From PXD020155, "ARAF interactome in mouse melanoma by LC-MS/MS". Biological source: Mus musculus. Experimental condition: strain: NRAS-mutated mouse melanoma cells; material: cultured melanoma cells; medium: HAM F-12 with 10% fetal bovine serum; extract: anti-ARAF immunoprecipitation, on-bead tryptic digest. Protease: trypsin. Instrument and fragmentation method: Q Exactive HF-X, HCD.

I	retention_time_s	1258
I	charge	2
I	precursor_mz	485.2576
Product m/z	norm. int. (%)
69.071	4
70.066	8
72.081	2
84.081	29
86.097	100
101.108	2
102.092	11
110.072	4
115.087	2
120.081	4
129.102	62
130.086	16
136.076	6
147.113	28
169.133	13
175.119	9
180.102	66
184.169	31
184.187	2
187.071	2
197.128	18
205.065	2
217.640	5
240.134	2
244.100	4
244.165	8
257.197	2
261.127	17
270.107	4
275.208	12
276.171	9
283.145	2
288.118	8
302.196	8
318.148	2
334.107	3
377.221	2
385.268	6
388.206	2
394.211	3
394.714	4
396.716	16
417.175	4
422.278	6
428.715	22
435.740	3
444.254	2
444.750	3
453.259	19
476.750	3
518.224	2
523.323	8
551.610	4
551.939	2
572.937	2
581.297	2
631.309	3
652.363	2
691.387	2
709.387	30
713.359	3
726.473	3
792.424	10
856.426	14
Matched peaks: [(147.113, "y1 +K"), (275.208, "y2 +K"), (422.278, "y3 +F"), (523.323, "y4 +T"), (652.363, "y5 +E"), (709.387, "y6 +G"), (856.426, "y7 +M(ox)"), (428.715, "y7(2+)"), (261.127, "b2 +IM(ox)"), (318.148, "b3 +G"), (129.102, "y1-18"), (130.086, "y1-17"), (257.197, "y2-18"), (792.424, "y7-64"), (396.716, "y7-64(2+)"), (197.128, "b2-64"), (631.309, "b6-64"), (453.259, "precursor-64(2+)"), (270.107, "int(GET-18)"), (288.118, "int(GET)"), (334.107, "int(M(ox)GE)"), (377.221, "int(TFK)"), (84.081, "imm(K-17)"), (86.097, "imm(L/I)"), (101.108, "imm(K)"), (120.081, "imm(F)")]
Shortlist:
1. IM(ox)GETFKK: 99%
Formula: C43H72N10O13S; Calculated mass: 968.5001 Da; Precursor error: +0.6 ppm; Share of listed intensity explained: 64%; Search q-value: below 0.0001; Protein match: HECT domain E3 ubiquitin protein ligase 4 (Hectd4, E9Q2E4); Residues: 1366-1373; Species: Mus musculus